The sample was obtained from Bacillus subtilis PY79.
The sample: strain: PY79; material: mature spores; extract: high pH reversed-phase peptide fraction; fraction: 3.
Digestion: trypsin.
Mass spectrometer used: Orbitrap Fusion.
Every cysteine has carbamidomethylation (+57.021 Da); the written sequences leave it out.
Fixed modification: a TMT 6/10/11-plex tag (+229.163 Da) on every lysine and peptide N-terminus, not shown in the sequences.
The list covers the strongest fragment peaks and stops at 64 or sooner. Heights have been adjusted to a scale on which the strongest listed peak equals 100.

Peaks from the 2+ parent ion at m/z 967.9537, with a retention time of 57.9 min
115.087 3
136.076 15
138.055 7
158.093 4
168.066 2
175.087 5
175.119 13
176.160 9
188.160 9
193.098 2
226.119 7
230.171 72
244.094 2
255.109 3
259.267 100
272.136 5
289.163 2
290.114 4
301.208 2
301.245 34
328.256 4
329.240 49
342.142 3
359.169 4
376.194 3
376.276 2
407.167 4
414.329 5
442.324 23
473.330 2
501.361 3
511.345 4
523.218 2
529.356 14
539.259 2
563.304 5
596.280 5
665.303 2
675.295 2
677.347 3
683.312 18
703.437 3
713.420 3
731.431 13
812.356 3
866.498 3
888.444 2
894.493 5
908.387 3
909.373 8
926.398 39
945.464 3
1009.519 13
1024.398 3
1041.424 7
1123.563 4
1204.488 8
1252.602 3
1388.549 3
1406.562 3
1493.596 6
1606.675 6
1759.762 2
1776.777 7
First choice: VISW(ox)YDNESGYSNR
Confidence in the match: probable, 90%
Alternative assignments: none in contention
Elemental formula: C82[13C]4H124N21[15N]O29 | Monoisotopic mass: 1933.9009 Da | Precursor mass error: -4.2 ppm | Backbone bonds with an ion: 13 of 13 | Neutral mass: 1933.893 Da | Stretches of unproven order: none
Assigned peaks:
115.087 3 ?
136.076 15 immonium Y
138.055 7 ?
158.093 4 y1-NH3
168.066 2 ?
175.087 5 ?
175.119 13 y1
176.160 9 ?
188.160 9 ?
193.098 2 ?
226.119 7 ?
230.171 72 tag ion
244.094 2 internal-NE
255.109 3 ?
259.267 100 ?
272.136 5 y2-NH3
289.163 2 y2
290.114 4 internal-SW(ox)
301.208 2 ?
301.245 34 a1
328.256 4 ?
329.240 49 b1
342.142 3 ?
359.169 4 y3-NH3
376.194 3 y3
376.276 2 ?
407.167 4 ?
414.329 5 a2
442.324 23 b2
473.330 2 ?
501.361 3 a3
511.345 4 b3-H2O
523.218 2 ?
529.356 14 b3
539.259 2 y4
563.304 5 ?
596.280 5 y5
665.303 2 y6-H2O
675.295 2 ?
677.347 3 ?
683.312 18 y6
703.437 3 a4
713.420 3 b4-H2O
731.431 13 b4
812.356 3 y7
866.498 3 a5
888.444 2 ?
894.493 5 b5
908.387 3 y8-H2O
909.373 8 y8-NH3
926.398 39 y8
945.464 3 ?
1009.519 13 b6
1024.398 3 y9-NH3
1041.424 7 y9
1123.563 4 b7
1204.488 8 y10
1252.602 3 b8
1388.549 3 y11-H2O
1406.562 3 y11
1493.596 6 y12
1606.675 6 y13
1759.762 2 ?
1776.777 7 ?